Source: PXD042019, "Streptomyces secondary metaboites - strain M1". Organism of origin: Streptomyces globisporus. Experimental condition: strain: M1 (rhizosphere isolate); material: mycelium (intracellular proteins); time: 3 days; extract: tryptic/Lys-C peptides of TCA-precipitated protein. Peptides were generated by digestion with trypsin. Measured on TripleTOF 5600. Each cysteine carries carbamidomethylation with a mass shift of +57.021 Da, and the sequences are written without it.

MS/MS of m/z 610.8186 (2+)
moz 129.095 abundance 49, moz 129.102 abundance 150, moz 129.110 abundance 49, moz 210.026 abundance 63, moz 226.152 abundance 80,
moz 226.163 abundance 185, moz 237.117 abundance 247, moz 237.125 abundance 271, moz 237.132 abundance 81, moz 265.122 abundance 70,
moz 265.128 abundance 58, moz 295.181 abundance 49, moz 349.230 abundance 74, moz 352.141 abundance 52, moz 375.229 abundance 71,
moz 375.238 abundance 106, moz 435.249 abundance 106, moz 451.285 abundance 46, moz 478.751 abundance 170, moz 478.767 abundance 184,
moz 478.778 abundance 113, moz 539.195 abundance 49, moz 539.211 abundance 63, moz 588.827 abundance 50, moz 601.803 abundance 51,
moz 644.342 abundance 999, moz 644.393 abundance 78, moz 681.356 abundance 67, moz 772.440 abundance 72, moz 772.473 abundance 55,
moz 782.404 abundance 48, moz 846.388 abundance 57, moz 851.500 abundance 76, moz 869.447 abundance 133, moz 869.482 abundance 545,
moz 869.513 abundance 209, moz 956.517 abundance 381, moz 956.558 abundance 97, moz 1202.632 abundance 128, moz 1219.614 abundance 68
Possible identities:
- TYSPKPGDVTR (high, 99%)
Elemental formula: C53H85N15O18; Theoretical neutral mass: 1219.6197 Da; Precursor error: +2.4 ppm; Backbone bonds with an ion: 5 of 10; Order not fixed by the main ion series: T1-Y2, P6-D8, V9-R11
Fragment annotation: 375.238 (y3) | 644.342 (y6) | 772.440 (y7) | 869.482 (y8) | 435.249 (y8²⁺) | 956.517 (y9) | 478.767 (y9²⁺) | 265.122 (b2) | 846.388 (b8) | 237.125 (a2) | 601.803 (precursor-H2O²⁺)